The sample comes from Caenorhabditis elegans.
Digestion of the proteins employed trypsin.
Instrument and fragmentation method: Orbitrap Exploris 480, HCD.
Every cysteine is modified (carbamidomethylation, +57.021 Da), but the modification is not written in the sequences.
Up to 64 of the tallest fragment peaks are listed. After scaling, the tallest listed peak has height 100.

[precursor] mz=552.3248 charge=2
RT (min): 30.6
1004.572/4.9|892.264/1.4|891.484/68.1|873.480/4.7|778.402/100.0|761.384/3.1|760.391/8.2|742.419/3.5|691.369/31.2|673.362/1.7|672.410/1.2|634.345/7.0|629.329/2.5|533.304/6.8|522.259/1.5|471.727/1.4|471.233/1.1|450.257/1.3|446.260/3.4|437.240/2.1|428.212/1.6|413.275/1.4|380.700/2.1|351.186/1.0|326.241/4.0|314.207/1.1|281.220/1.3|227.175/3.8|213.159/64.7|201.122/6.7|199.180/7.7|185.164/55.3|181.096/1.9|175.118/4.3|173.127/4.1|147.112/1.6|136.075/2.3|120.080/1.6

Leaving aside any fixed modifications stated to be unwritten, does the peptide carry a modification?
Modifications to report: none.

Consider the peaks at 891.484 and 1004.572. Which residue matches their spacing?
Subtraction gives 113.088, which matches the residue mass of leucine or isoleucine (L/I) (113.084).

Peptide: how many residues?
A total of 11 residues.

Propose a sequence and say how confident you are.
VLISGTSSLAR
Est. probability: 99%
Could also be: none in contention

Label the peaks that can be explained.
175.118 y1; 533.304 y5; 634.345 y6; 691.369 y7; 778.402 y8; 891.484 y9; 1004.572 y10; 213.159 b2; 326.241 b3; 413.275 b4; 673.362 y7-H2O; 760.391 y8-H2O; 761.384 y8-NH3; 380.700 y8-H2O++; 873.480 y9-H2O; 437.240 y9-H2O++; 185.164 a2; 173.127 int. IS-CO; 199.180 int. LI-CO; 201.122 int. IS; 227.175 int. LI; 314.207 int. LIS

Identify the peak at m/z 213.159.
Identity of m/z 213.159: b2 - the first 2 residues (VL), charge 1+.